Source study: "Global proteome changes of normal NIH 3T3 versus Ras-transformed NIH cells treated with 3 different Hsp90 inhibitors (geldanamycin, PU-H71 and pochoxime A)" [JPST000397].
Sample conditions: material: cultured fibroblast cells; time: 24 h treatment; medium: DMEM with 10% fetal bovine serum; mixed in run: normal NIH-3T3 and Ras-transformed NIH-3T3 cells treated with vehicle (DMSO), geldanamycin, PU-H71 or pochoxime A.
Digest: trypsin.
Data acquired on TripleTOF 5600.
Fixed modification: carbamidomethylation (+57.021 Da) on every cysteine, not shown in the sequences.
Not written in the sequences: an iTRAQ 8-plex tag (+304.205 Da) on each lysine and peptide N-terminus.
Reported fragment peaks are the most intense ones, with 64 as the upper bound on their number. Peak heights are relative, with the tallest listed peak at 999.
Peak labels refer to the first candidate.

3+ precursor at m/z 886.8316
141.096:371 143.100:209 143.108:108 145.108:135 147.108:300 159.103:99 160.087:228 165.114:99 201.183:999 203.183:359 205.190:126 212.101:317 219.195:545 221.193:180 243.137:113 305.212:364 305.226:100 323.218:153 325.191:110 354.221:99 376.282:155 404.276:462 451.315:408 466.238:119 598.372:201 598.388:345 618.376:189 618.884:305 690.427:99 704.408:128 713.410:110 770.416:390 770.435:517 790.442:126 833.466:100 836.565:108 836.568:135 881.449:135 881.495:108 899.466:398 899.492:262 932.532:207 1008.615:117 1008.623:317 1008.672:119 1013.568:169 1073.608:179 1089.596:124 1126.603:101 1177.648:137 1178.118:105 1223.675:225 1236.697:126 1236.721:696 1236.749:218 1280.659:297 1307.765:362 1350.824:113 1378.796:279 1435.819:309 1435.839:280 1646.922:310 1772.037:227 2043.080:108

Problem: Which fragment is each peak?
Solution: 451.315 = y1 +K, 598.388 = y2 +F, 713.410 = y3 +D, 770.435 = y4 +G, 899.466 = y5 +E, 1126.603 = y7 +NL, 1223.675 = y8 +P, 1280.659 = y9 +G, 404.276 = b1 +V, 836.568 = b2 +K, 1008.623 = b4 +GD, 1236.749 = b6 +LD, 618.884 = b6^2+, 1307.765 = b7 +A, 1378.796 = b8 +A, 1435.839 = b9 +G, 1646.922 = b11 +PN, 881.449 = y5-18, 2043.080 = b15-18, 376.282 = a1, 305.212 = whole tag

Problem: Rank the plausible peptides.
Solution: VKGDLDAAGPNLEGDFK
ID confidence: 0.99
Not ruled out: n/a

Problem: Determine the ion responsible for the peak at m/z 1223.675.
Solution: m/z 1223.675 corresponds to y8, i.e. the last 8 residues (PNLEGDFK), charge 1+.

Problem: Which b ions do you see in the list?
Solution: b1, b2, b4, b6, b7, b8, b9 and b11.

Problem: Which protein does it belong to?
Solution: AHNAK nucleoprotein (Ahnak, E9Q616), residues 3157 to 3173.